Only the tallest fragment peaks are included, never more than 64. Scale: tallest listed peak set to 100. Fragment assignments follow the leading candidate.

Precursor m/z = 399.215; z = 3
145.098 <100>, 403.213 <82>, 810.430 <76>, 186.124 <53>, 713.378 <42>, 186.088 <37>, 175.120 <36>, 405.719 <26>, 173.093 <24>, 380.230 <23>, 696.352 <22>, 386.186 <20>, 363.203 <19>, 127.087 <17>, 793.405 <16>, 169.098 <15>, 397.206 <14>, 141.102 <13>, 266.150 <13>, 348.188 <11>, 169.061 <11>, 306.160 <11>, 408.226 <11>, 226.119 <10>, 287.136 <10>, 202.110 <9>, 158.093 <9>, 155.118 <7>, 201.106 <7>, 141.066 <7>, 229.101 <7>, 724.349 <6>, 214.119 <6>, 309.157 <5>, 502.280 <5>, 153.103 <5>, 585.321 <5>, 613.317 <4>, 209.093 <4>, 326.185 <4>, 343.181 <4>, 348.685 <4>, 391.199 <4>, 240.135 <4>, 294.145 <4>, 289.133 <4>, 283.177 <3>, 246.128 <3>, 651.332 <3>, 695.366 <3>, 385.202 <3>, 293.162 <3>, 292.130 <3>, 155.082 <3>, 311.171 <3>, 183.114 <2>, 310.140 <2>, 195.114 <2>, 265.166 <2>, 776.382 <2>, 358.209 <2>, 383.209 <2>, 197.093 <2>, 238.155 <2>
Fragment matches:
175.12 y1
306.16 y2
403.21 y3
202.11 y3^2
502.28 y4
585.32 y5
293.16 y5^2
713.38 y6
810.43 y7
405.72 y7^2
173.09 b2
287.14 b3
158.09 y1-NH3
289.13 y2-NH3
385.20 y3-H2O
386.19 y3-NH3
695.37 y6-H2O
696.35 y6-NH3
348.19 y6-H2O^2
397.21 y7-NH3^2
155.08 b2-H2O
145.10 a2
155.12 internal-T(-18.01)V-CO
183.11 internal-T(-18.01)V
186.09 internal-AN
186.12 internal-NV-CO
201.11 internal-PM-CO
214.12 internal-NV
226.12 internal-PQ
229.10 internal-PM
309.16 internal-PQT(-18.01)
311.17 internal-NVP
408.23 internal-VPQT(-18.01)
Likeliest peptide: TANVPQT(-18.01)VPMR
Match confidence: highly likely, 90%
Not ruled out: none found
Elemental formula: C51H86N16O15S
Theoretical neutral mass: 1194.6179 Da
Cleavages seen: 9 of 10
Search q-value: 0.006
Protein: Transcriptional coactivator YAP1 (YAP1, P46937)
Position in protein: 77-87
Precursor neutral mass: 1194.623 Da

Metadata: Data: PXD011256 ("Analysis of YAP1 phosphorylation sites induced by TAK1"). Sample species: Homo sapiens. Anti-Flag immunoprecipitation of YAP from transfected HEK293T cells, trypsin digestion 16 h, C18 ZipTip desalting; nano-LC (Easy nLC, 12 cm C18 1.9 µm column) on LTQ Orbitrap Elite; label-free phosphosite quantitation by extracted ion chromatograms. Sample details: strain: HEK293T; material: cells; genotype: Flag-YAP with HA-TAK1 kinase-dead overexpression; extract: anti-Flag immunoprecipitate (YAP). Peptides were produced with trypsin as the protease. Mass spectrometer: LTQ Orbitrap Elite. Fragmentation method: HCD.